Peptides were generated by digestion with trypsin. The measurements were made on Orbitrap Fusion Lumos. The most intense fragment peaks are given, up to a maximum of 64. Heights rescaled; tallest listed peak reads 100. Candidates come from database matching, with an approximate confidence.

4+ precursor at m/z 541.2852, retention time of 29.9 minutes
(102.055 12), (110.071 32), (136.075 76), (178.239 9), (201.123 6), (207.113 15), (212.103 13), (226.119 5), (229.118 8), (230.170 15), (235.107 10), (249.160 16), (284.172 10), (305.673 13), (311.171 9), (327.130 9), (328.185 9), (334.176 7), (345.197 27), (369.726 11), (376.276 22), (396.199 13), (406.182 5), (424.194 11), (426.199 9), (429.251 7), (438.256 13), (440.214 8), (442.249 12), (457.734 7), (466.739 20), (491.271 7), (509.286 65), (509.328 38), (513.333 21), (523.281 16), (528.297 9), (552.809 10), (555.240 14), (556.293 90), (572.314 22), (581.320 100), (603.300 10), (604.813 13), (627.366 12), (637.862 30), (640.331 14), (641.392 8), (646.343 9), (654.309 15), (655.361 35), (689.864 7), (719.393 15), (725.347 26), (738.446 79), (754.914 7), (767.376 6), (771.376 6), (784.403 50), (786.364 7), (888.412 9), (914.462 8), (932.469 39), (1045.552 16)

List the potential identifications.
DPNVEVAYIGTQHPQHK(tmt) (very high)

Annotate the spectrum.
581.32: y_8++
738.45: y_4
136.08: imm(Y)
110.07: imm(H)
637.86: y_9++
725.35: b_7
572.31: y_8-H2O++
376.28: y_1
513.33: y_2
230.17: tag ion
719.39: y_10++
207.11: internal AY-CO
654.31: b_6
555.24: b_5
212.10: internal PN
438.26: y_5++
102.06: imm(E)
369.73: y_4++
424.19: internal GTQH
235.11: internal AY
552.81: y_7++
328.19: internal VEV
426.20: b_4
327.13: b_3
311.17: internal PNV
888.41: b_8
229.12: internal VE
440.21: internal PNVE
641.39: y_3
754.91: y_11++
334.18: internal VAY
201.12: internal VE-CO
226.12: internal PQ